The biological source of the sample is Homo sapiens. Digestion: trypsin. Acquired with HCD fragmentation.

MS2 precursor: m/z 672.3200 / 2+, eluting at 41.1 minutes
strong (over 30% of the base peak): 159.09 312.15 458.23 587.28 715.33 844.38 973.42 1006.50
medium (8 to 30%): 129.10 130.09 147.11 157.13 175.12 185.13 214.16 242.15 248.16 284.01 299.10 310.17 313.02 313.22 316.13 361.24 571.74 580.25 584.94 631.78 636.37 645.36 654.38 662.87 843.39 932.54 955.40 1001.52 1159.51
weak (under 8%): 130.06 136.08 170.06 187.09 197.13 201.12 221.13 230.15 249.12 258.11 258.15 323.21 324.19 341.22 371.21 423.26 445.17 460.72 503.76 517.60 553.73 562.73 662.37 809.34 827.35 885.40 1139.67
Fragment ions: 175.12 [y1 +R] | 458.23 [y4 +PGE] | 587.28 [y5 +E] | 715.33 [y6 +Q] | 844.38 [y7 +Q[Deamidated]] | 973.42 [y8 +E] | 1159.51 [y9 +W] | 580.25 [y9^2] | 185.13 [b2 +LA] | 371.21 [b3 +W] | 827.35 [y7-17] | 955.40 [y8-18] | 571.74 [y9-17^2] | 157.13 [a2] | 258.11 [int Q[Deamidated]Q] | 316.13 [int WE] | 445.17 [int WEQ[Deamidated]] | 159.09 [Imm-W]
Proposed peptide: LAWEQ[Deamidated]QEPGER
Match probability: 85%
Lower-ranked matches: none
Theoretical neutral mass: 1342.6153 Da
Precursor error: +7.5 ppm
Backbone bonds with an ion: 7 of 10
Protein match: Ribosome biogenesis protein BOP1 (BOP1, Q14137)
Protein positions: 328-338
Taxon: Homo sapiens
Measured neutral mass: 1342.625 Da
Residues whose order the peaks leave open: L1-A2, P8-E10